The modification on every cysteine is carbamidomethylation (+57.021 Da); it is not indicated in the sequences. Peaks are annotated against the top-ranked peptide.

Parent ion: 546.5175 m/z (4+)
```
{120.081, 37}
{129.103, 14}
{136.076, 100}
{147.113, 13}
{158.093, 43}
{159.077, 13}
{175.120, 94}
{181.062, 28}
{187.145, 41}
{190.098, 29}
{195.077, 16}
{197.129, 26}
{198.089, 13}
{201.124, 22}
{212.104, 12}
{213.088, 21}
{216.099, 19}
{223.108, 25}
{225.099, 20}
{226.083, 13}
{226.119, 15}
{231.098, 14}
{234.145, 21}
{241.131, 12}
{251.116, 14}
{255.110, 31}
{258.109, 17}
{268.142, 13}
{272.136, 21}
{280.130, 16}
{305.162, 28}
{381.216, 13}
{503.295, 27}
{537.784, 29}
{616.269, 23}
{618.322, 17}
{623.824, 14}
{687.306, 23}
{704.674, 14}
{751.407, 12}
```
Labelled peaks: 175.120 y1, 503.295 y4, 618.322 y5, 623.824 y10 2+, 704.674 y17 3+, 159.077 b2, 687.306 b6, 158.093 y1-NH3, 272.136 y2-NH3, 136.076 immonium Y
Candidate sequences:
1) ASQREDSYEETIRDLTNR, probability 90%
Modifications: none; Molecular formula: C88H143N29O36; Monoisotopic mass: 2182.0251 Da; Precursor error: +7.2 ppm; Share of listed intensity explained: 38%; Bond coverage: 7 of 17

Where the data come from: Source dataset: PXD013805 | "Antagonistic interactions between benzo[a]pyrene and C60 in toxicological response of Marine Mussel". Derived from Mytilus galloprovincialis. Experimental condition: material: digestive gland. Digestion enzyme: trypsin. Acquisition was done on LTQ Orbitrap Velos.